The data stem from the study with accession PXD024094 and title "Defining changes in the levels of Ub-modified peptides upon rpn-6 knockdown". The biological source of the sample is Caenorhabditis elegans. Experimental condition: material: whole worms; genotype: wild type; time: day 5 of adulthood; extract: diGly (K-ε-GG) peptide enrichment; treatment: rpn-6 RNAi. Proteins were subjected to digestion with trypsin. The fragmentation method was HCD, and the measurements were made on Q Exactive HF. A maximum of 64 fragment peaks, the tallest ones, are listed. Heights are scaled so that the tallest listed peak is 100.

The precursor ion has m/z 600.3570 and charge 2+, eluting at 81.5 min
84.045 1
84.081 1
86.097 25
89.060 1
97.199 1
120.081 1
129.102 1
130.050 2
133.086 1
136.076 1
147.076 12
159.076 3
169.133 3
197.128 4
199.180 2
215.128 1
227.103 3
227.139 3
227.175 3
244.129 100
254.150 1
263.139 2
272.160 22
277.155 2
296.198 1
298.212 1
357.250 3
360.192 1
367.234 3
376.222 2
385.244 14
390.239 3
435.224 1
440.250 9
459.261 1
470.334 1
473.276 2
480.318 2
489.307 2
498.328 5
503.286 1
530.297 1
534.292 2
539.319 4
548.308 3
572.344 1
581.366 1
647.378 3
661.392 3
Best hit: SAIIIYVPVPQ
Assignment confidence: 0.99
Other possibilities: n/a
Mods: none
Theoretical neutral mass: 1198.6962 Da
Precursor mass error: +2.7 ppm
Backbone bonds with an ion: 8 of 10
Source protein: Small ribosomal subunit protein eS7 (rps-7, Q23312)
Protein's organism: Caenorhabditis elegans
Measured neutral mass: 1198.699 Da
Termini: one end was not made by the enzyme
Residues the ladder does not order: S1-A2, P8-V9
Annotated peaks: y2 244.129 | immonium L/I 86.097 | b3 272.160 | b4 385.244 | y1 147.076 | y4 440.250 | b5 498.328 | int(VP) 197.128 | y5 539.319 | y2-NH3 227.103 | int(VP-CO) 169.133 | int(II) 227.175 | a4 357.250 | b4-H2O 367.234 | b6 661.392 | int(IIY) 390.239 | b2 159.076 | int(II-CO) 199.180 | int(YV) 263.139 | b5-H2O 480.318 | y1-NH3 130.050 | int(IY) 277.155 | int(IYVP) 473.276 | int(IYV) 376.222 | int(IIYV) 489.307 | immonium Y 136.076 | int(YVP) 360.192 | int(YVPV) 459.261 | immonium Q-NH3 84.045 | a5 470.334 | int(AII) 298.212 | int(VPV) 296.198 | b3-H2O 254.150